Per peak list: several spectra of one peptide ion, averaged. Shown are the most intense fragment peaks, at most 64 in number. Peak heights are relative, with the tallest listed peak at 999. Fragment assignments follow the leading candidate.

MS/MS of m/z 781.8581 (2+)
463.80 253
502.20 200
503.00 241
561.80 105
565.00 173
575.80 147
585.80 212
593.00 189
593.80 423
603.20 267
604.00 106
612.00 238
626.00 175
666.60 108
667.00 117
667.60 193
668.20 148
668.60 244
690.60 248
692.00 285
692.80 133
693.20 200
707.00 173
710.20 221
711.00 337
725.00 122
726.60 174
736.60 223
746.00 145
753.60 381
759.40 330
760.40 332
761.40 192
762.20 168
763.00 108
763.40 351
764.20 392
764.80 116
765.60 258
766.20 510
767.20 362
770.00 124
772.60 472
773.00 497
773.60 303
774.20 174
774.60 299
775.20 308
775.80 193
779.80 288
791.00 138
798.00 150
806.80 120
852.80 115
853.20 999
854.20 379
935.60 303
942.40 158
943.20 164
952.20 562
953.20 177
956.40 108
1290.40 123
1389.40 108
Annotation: 502.20 y4; 603.20 y5 +T; 766.20 y6 +Y; 853.20 y7 +S; 952.20 y8 +V; 593.80 y10²⁺ +SF; 463.80 b4; 710.20 b6 +FV; 593.00 b5-H2O; 692.00 b6-H2O; 943.20 b8-NH3; 773.00 precursor-H2O²⁺; 854.20 y7+i; 953.20 y8+i
Proposed sequence: MMNSFVSYTNNVR
Confidence: 99%
Lower-ranked matches: n/a
Mods: none
Chemical formula: C66H103N19O21S2
Monoisotopic mass: 1561.7017 Da
Explained intensity: 33%
Cleavages seen: 7 of 12
Order not shown by the fragments: M1-N3, N10-R13

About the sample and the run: Organism of origin: Danio rerio. The fragmentation method was CID. Fragments were measured at unit resolution, so match them within 0.5 m/z.